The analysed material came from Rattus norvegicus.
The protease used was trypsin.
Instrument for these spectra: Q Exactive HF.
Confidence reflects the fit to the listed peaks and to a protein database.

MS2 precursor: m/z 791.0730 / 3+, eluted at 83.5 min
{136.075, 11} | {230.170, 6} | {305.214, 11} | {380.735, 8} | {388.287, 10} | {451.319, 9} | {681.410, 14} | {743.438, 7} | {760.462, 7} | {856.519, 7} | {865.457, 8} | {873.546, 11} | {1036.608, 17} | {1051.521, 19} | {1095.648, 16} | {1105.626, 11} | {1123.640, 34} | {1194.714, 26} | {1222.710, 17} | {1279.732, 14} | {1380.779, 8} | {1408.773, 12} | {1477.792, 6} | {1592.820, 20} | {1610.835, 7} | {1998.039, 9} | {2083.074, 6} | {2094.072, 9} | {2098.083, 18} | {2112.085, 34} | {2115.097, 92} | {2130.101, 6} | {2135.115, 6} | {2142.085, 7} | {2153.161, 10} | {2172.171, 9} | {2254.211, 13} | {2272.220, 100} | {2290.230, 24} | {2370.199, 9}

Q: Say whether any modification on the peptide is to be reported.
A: Yes; a TMTpro tag on the N-terminus, phosphorylation on S11 and a TMTpro tag on K13.

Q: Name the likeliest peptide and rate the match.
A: {"(+304.21)-RLGELYSVGES(+79.97)DK(+304.21)ET": 0.98}

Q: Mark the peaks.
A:
136.075,Imm-Y
305.214,cleaved tag
380.735,b4++
681.410,y3
743.438,b4-NH3
760.462,b4
856.519,b5-NH3
865.457,y5-H3PO4
873.546,b5
1036.608,b6
1051.521,y7-H3PO4
1095.648,a7
1105.626,b7-H2O
1123.640,b7
1194.714,a8
1222.710,b8
1279.732,b9
1380.779,a10
1408.773,b10
1477.792,b11-H3PO4
1592.820,b12-H3PO4

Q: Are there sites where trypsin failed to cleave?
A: 2, located after R1 and K13.

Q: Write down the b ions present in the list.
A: b4, b5, b6, b7, b8, b9 and b10.

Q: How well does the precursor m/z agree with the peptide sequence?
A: The theoretical m/z is 791.0728, which gives an error of +0.3 ppm.

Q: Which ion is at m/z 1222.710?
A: The ion observed at m/z 1222.710 is b8. It represents the first 8 residues (RLGELYSV), charge 1+.